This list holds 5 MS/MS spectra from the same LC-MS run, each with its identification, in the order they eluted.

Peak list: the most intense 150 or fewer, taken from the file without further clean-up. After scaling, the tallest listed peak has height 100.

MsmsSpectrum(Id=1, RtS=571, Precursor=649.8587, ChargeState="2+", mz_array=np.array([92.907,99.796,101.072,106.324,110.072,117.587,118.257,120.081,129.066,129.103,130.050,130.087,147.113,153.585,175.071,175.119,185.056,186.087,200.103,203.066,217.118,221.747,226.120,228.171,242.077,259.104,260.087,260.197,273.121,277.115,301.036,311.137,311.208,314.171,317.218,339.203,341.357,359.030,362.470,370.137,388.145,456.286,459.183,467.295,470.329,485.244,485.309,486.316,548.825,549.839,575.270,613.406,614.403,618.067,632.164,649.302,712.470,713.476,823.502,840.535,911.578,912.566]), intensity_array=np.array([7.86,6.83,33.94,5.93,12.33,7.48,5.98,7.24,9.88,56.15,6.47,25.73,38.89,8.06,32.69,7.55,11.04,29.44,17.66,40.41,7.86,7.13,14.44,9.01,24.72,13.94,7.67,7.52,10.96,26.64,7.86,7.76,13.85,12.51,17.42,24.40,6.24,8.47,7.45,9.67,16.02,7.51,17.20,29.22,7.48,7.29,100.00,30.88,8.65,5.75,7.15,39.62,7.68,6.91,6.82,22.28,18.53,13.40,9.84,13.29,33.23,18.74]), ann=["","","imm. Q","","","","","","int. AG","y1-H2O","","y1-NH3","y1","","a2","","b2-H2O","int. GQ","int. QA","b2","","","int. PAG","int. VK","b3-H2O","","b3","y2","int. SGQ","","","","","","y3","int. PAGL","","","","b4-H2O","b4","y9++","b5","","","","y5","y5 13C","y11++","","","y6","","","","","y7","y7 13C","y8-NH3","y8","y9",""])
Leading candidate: DSGQAQVKPAGLK (confidence 0.99)
Calculated mass: 1297.6990 Da; Mass error: +2.9 ppm; Bond coverage: 10 of 12; From protein: OmpA-like domain-containing protein (NITMOv2_2507, A0A0K2GD97)

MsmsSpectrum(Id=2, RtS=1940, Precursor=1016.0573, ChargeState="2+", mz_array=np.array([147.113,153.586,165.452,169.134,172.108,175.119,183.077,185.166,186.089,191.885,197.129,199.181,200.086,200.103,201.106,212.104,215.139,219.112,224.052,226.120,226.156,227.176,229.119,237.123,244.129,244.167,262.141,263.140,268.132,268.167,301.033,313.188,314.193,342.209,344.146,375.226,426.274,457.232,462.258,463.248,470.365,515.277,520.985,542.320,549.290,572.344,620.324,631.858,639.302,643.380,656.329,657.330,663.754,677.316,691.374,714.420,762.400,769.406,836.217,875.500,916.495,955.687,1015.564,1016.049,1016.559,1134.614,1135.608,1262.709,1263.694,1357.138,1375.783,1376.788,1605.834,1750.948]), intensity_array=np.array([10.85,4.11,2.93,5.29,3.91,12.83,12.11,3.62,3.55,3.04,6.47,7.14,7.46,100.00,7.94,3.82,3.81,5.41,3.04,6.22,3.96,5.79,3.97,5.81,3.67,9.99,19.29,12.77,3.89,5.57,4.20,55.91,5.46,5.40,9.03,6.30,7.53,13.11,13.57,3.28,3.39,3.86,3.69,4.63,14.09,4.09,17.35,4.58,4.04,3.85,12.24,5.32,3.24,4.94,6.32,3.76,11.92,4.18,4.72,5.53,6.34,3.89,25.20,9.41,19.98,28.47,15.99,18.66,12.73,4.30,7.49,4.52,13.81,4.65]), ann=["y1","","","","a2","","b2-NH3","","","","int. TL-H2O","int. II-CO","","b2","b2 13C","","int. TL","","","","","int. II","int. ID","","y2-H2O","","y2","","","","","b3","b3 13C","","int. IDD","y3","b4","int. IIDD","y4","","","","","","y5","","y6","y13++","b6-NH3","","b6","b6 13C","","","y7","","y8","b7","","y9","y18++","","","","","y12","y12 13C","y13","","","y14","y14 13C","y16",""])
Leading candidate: AQIIDDIKGTTLAAASSLDK (confidence 0.99)
Calculated mass: 2030.0895 Da; Mass error: +5.2 ppm; Bond coverage: 15 of 19; From protein: Large ribosomal subunit protein uL18 (rplR, A0A0K2G9N2)

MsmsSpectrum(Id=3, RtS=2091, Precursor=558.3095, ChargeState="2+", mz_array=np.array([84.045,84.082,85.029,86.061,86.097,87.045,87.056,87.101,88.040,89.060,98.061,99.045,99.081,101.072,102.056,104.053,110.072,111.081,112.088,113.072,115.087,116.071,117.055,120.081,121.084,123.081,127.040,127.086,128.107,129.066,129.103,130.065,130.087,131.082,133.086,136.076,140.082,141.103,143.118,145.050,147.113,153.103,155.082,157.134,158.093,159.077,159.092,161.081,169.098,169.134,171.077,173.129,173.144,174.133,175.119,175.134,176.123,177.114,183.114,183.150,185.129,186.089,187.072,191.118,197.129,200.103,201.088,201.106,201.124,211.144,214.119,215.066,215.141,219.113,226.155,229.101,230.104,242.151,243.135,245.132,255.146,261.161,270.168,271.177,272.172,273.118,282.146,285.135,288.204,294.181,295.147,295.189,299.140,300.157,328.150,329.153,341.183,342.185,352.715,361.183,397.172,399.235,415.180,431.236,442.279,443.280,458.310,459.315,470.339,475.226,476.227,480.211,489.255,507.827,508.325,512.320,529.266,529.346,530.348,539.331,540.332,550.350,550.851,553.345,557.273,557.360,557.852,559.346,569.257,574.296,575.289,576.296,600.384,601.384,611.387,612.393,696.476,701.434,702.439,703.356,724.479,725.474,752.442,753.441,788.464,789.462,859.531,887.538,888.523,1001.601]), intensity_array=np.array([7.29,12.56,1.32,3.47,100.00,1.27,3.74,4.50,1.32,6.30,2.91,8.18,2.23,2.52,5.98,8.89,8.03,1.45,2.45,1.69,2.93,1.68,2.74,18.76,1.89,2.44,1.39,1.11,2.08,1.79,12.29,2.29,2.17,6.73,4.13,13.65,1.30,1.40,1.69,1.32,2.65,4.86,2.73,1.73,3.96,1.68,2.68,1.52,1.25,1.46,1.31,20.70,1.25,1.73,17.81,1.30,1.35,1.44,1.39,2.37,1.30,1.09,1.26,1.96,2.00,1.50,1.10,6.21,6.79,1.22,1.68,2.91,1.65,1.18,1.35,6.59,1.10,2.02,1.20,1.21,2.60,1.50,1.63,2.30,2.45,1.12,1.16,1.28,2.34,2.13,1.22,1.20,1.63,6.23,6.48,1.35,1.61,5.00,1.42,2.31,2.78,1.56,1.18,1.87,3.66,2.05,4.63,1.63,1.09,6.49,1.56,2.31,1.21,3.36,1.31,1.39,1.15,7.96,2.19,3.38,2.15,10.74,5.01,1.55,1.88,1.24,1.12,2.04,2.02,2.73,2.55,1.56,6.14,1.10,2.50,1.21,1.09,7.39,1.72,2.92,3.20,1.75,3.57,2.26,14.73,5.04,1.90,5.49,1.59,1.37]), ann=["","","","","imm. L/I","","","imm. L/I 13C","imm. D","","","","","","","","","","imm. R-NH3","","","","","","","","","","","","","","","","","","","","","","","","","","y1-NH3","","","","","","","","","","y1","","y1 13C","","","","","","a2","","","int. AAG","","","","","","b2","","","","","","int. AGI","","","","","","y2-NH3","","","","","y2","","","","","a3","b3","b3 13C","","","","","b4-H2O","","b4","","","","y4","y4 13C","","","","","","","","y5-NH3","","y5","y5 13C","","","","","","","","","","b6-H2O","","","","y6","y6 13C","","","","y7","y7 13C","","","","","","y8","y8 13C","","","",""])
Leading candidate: (fo)-DALSTAAGILR (confidence 0.85)
Calculated mass: 1114.5982 Da; Mass error: +5.6 ppm; Bond coverage: 8 of 10; From protein: DNA-directed RNA polymerase subunit alpha (rpoA, A0A0K2G9L2)

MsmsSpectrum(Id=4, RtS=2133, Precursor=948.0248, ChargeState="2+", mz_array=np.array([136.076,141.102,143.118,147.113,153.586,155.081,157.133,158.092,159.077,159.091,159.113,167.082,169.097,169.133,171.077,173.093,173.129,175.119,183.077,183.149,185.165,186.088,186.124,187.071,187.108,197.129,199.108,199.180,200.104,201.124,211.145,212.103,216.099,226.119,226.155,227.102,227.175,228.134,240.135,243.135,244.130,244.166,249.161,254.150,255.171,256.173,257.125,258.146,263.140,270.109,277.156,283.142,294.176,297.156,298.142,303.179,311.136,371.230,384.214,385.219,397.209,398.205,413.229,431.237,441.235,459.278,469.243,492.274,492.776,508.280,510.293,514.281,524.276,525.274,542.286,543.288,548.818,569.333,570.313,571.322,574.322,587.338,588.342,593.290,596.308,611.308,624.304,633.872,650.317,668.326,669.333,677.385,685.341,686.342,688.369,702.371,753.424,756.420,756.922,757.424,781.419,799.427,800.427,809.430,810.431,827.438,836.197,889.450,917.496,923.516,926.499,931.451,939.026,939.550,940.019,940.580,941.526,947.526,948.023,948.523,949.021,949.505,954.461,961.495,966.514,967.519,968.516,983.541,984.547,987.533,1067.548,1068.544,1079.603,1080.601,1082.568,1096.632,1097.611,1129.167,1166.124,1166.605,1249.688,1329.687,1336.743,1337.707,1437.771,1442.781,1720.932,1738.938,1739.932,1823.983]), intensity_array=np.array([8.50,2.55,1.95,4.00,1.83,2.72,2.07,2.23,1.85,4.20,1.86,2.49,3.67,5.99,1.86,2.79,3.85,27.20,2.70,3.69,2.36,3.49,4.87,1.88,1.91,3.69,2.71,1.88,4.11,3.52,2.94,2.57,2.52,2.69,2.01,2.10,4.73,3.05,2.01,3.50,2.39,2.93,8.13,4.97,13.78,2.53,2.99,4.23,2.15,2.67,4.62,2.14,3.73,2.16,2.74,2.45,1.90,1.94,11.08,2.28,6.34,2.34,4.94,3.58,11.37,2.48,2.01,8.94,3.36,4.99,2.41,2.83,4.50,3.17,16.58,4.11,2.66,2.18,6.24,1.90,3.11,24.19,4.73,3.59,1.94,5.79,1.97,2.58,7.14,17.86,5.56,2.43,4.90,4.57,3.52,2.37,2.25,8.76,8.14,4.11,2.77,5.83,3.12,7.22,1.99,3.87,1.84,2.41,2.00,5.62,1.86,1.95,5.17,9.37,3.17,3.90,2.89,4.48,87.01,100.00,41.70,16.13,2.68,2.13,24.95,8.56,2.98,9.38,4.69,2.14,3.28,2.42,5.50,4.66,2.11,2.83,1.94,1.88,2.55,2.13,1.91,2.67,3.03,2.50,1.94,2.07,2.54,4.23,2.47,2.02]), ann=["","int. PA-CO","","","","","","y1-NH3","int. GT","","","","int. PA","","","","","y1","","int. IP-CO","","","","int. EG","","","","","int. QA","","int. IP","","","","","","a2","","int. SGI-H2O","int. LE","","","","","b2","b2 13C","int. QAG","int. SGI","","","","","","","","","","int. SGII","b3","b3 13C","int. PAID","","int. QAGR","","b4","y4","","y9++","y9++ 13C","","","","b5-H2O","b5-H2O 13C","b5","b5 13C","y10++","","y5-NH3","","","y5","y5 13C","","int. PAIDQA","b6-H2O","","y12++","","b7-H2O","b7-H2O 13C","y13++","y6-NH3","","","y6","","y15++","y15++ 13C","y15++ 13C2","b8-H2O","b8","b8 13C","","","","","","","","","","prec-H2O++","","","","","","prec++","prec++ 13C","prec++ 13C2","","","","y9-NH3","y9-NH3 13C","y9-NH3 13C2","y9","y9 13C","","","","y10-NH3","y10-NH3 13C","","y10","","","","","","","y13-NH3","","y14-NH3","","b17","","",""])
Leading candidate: (fo)-LLEGTSGIIPAIDQAGRR (confidence 0.90)
Calculated mass: 1894.0272 Da; Mass error: +4.1 ppm; Bond coverage: 11 of 17; From protein: Transporter (NITMOv2_1616, A0A0K2GAS0)

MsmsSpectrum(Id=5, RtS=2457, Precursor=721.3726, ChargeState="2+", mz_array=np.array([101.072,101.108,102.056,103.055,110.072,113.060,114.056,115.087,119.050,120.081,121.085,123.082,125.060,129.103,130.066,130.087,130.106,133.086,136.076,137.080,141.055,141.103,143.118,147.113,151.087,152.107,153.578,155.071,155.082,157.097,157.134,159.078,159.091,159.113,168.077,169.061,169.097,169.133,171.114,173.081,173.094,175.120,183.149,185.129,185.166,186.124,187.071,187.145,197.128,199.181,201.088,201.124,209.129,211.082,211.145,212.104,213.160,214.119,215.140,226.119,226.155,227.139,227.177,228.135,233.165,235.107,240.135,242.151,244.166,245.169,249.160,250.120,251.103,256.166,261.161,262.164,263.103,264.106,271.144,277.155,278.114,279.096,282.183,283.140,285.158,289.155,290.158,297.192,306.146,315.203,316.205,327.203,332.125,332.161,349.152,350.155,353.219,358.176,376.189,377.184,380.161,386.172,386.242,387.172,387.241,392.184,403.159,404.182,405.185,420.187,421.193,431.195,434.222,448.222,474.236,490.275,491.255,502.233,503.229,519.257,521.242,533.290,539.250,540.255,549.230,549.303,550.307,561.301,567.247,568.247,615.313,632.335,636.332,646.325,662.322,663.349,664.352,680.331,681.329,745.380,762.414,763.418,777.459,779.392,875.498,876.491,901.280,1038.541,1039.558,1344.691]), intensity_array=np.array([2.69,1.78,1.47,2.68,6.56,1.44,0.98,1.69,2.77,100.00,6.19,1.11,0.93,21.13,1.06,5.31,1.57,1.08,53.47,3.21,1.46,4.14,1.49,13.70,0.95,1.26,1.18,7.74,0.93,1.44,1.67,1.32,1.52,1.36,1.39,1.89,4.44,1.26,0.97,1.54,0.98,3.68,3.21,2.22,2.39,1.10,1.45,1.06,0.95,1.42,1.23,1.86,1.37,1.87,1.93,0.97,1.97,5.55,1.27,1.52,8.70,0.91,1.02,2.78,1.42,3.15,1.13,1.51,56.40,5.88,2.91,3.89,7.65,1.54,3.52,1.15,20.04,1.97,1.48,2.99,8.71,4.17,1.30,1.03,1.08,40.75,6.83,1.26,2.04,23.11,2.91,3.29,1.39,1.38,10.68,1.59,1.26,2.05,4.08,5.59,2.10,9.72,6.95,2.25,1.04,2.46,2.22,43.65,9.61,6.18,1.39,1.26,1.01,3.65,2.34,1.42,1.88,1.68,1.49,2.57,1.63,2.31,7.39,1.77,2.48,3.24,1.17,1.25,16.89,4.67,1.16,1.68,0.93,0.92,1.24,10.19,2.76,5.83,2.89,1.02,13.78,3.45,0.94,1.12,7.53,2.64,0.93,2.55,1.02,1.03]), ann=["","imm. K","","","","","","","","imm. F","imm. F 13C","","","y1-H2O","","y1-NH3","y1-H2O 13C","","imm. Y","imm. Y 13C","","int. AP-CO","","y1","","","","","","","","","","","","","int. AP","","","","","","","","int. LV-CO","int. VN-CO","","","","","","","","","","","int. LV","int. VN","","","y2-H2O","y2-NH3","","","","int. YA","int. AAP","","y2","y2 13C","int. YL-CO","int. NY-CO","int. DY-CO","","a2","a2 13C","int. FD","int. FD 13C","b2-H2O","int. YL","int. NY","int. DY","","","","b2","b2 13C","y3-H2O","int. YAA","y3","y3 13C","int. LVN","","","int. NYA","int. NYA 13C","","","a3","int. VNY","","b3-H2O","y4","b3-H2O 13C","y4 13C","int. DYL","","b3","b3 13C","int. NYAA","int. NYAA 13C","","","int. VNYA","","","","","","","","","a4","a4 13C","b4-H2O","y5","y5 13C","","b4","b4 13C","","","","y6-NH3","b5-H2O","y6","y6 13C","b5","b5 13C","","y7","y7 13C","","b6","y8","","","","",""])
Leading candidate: (fo)-LFDYLVNYAAPK (confidence 0.85)
Calculated mass: 1440.7289 Da; Mass error: +1.2 ppm; Bond coverage: 10 of 11; From protein: ATP citrate lyase, alpha subunit (aclA, A0A0K2G940)

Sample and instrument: Sample: Nitrospira moscoviensis. Soluble proteins: bead/sonication lysis, TCA precipitation, urea, DTT/IAM, trypsin, high pH RP fractionation (8 fractions). Membranes: French press, ultracentrifugation, DDM solubilisation, LysC/trypsin/chymotrypsin digests, Oasis HLB. Nano-LC DDA on Q Exactive Plus, duplicate injections. The protease used was trypsin.